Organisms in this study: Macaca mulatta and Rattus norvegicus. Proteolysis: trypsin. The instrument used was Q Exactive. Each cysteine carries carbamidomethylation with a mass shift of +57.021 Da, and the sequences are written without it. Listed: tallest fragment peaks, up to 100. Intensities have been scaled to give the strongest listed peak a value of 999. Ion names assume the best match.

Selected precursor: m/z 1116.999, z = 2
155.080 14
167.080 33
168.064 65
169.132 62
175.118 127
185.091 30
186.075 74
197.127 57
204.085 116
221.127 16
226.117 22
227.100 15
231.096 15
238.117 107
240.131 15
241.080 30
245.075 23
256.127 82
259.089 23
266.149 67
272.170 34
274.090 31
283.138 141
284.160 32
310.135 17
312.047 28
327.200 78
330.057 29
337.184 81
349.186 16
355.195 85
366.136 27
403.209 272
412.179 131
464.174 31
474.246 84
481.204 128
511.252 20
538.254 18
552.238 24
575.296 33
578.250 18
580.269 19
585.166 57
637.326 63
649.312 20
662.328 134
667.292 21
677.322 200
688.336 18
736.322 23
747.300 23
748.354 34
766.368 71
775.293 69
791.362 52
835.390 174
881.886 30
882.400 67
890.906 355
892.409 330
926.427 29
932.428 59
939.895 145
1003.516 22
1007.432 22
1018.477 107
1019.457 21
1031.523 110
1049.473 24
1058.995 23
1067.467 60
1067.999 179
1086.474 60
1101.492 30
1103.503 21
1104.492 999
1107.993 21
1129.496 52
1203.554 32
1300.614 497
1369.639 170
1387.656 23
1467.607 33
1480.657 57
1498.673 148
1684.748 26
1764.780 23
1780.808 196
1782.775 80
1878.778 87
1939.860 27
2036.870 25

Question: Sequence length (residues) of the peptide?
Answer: 21 residues long.

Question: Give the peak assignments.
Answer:
int PG: 155.080
int PS-18: 167.080
a2: 169.132
y1: 175.118
int PS: 185.091
b2: 197.127
int APG: 226.117
int TE: 231.096
int PSA-18: 238.117
int PSA: 256.127
b3-18: 266.149
int PGQ: 283.138
b3: 284.160
a4: 327.200
b4-18: 337.184
b4: 355.195
y3: 403.209
int PGQE: 412.179
y4: 474.246
int PSAPGQ: 538.254
y5: 575.296
b7: 637.326
y6: 662.328
b8-18: 748.354
b8: 766.368
y7: 791.362
b9-98: 835.390
y17-98^2+: 890.906
y8: 892.409
y18-98^2+: 926.427
b10-98: 932.428
y17^2+: 939.895
y9: 1007.432
y20-98^2+: 1018.477
b11-98: 1031.523
y20^2+: 1067.467
precursor-98^2+: 1067.999
y10-18: 1086.474
a11: 1101.492
y10: 1104.492
precursor-18^2+: 1107.993
b11: 1129.496
y11: 1203.554
y12: 1300.614
y13-98: 1369.639
y13: 1467.607
y14-98: 1498.673
y17-98: 1780.808
y17: 1878.778
y19: 2036.870

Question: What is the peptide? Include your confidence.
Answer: VPSAPGQES[+79.9663]PVPDTESTAPMR
Confidence: 0.99

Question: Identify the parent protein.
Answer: Microtubule-associated protein 1A (Map1a, P34926, Rattus norvegicus), residues 1776 to 1796; it is shared, with other genes numbering 1.